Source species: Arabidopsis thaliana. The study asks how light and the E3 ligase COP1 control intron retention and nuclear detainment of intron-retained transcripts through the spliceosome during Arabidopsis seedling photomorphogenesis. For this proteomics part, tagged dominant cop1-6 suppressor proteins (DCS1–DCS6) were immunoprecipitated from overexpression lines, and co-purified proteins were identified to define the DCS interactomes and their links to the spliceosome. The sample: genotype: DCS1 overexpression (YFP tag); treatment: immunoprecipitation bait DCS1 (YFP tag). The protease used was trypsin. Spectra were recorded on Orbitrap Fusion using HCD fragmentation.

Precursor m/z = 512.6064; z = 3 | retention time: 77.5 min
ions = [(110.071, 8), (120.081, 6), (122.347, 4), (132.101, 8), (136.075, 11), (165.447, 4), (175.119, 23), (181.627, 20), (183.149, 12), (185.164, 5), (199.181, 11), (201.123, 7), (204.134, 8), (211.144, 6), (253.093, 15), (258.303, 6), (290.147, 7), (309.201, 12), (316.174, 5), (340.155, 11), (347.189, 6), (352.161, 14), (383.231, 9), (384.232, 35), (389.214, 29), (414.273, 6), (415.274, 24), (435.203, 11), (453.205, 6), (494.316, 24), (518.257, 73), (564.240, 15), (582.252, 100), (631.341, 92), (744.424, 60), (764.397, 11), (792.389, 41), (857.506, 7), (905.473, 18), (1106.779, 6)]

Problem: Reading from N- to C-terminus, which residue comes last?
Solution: Arginine, R.

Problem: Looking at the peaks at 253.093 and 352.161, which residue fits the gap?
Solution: That is a gap of 99.068, so it matches valine (V) (residue mass 99.068).

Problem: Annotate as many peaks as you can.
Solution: y1 (175.119) | y2 (290.147) | y3 (389.214) | y4 (518.257) | y5 (631.341) | y5^2 (316.174) | y6 (744.424) | y7 (857.506) | b2 (253.093) | b3 (352.161) | b4 (453.205) | b5 (582.252) | b6^2 (340.155) | b7 (792.389) | b8 (905.473) | b5-18 (564.240) | a7 (764.397) | internal PL-28 (183.149) | internal VT (201.123) | internal PL (211.144) | imm. H (110.071)

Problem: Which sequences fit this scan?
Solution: HDVTEPLLIEVDR
Confidence: confident

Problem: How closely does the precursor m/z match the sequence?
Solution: The m/z should be 512.6070 in theory, so the error is -1.1 ppm.

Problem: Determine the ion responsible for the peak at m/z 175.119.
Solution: That's y1 at m/z 175.119, in other words the last residue (R), charge 1+.